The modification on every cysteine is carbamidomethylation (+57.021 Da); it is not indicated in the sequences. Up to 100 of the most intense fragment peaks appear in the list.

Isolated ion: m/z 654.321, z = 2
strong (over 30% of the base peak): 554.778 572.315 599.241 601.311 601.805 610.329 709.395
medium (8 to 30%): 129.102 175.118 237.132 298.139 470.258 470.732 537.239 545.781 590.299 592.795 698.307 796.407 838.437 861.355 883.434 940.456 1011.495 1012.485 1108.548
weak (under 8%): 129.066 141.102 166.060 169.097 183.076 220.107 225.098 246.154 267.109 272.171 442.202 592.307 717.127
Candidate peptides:
1. SASSHEVPPGSPR: 90%
Elemental formula: C54H86N18O20
Matched intensity: 28%
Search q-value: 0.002
From protein: Anaphase-promoting complex subunit 1 (ANAPC1, Q9H1A4)
Location: 192-204
Neutral mass: 1306.627 Da
Ions assigned: 610.33 y6; 709.40 y7; 599.24 b6; 838.44 y8; 175.12 y1; 698.31 b7; 272.17 y2

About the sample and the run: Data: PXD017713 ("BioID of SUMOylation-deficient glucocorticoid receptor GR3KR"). Organism of origin: Homo sapiens. Sample details: strain: Flp-In 293 T-REx; material: cells; genotype: BirA*-GR3KR SUMOylation-deficient glucocorticoid receptor (K277,293,703R), tetracycline-inducible; treatment: dexamethasone; time: 6 h; extract: Strep-Tactin biotin pull-down. Proteolysis: trypsin. MS instrument: LTQ Orbitrap Elite | fragmentation: HCD.